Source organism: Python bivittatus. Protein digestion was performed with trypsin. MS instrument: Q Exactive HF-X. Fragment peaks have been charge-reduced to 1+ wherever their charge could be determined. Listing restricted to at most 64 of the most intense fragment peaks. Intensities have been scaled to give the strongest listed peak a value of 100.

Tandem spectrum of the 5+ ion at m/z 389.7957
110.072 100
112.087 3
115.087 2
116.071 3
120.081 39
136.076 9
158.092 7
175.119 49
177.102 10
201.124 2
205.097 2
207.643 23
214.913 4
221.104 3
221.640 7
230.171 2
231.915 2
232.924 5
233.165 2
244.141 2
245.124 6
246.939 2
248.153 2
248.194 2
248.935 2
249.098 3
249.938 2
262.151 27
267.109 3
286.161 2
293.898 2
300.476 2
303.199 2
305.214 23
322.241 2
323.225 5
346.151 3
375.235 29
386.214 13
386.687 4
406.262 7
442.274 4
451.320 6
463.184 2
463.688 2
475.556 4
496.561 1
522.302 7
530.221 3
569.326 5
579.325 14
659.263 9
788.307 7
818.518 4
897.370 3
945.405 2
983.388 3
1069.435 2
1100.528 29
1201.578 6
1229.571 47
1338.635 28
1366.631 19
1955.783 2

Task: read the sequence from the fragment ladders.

Neutral precursor mass: 1943.942 Da, from m/z 389.7957 at charge 5+.

y series from the C-terminal end, starting value H2O + H+ (19.018):
y1 175.119: +156.101 = R
y2 262.151: +87.032 = S
y3 375.235: +113.084 = L/I
y4 522.302: +147.067 = F
y5 579.325: +57.023 = G
MH+ exceeds the last y ion by 1365.62, corresponding to an open gap

b ions: N-terminus first, starting mass one proton (1.007):
b1 442.274: +441.267 = H with the terminal +304.21
b ion 1100.528: +658.254 = an open gap
b ion 1229.571: +129.043 = E
b ion 1366.631: +137.060 = H

Combined: (tmtpro)-H<gap 658.254>EHGFLSR. These steps give only the mass of each gap. Any L could be I.

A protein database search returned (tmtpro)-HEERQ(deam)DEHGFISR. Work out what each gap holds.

658.254 Da is EERQ(deam)D, whose residues add up to 658.256.
Whole peptide: calculated 1943.941 Da, measured 1943.942.

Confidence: strong, 95%
Peak assignments:
110.072 imm(H)
112.087 imm(R-NH3)
120.081 imm(F)
158.092 y1-NH3
175.119 y1
177.102 internal-GF-CO
201.124 internal-IS
205.097 internal-GF
221.640 b1^2
244.141 y2-H2O
245.124 y2-NH3
249.098 internal-EH-H2O
262.151 y2
267.109 internal-EH
286.161 b2^2
305.214 whole tag
375.235 y3
442.274 b1
522.302 y4
530.221 internal-ERQ(deam)D
579.325 y5
1100.528 b6
1201.578 a7
1229.571 b7
1338.635 a8
1366.631 b8